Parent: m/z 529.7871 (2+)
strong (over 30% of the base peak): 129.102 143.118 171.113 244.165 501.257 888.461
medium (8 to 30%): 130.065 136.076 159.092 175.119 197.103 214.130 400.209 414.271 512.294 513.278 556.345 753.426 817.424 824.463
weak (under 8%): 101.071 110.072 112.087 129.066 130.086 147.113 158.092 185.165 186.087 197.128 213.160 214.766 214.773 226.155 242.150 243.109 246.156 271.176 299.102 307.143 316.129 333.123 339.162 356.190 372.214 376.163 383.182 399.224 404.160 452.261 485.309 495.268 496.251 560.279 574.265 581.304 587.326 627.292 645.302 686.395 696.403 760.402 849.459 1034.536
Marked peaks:
143.12 → a2
129.10 → y1-H2O
171.11 → b2
244.17 → y2
888.46 → y10
817.42 → y9
400.21 → y9-H2O++
414.27 → y4
485.31 → y5
147.11 → y1
760.40 → y8
645.30 → b8
186.09 → internal AGG
226.16 → y2-H2O
574.27 → b7
242.15 → b3
101.07 → internal AG-CO
129.07 → internal AG
356.19 → b5
333.12 → internal GGMS
130.09 → y1-NH3
627.29 → b8-H2O
Leading candidate: GIAGGMSAGLPK [99%]
Modified residues: none
Elemental formula: C45H79N13O14S
Calculated mass: 1057.5590 Da
Mass error: +0.6 ppm
Cleavages seen: 8 of 11
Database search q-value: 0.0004
Neutral mass: 1057.560 Da
Stretches of unproven order: G1-I2, M6-S7, G9-L10

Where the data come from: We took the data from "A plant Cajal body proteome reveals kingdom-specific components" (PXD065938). Sampled organism(s): Nicotiana benthamiana. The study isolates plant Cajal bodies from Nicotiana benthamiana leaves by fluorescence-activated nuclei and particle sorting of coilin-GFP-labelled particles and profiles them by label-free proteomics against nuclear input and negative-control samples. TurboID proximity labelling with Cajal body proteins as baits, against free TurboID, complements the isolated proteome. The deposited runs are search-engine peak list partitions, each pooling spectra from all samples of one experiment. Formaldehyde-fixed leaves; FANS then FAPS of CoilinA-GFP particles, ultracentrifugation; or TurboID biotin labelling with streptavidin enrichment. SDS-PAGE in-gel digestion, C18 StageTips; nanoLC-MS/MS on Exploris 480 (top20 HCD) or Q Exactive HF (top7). Experimental condition: material: leaf; extract: streptavidin-enriched biotinylated proteins; treatment: biotin labelling; method: Q Exactive HF, top7; pooled peak list. Digestion was done with trypsin. Multiply charged fragments may be listed at their singly charged m/z, since the data were charge-deconvoluted.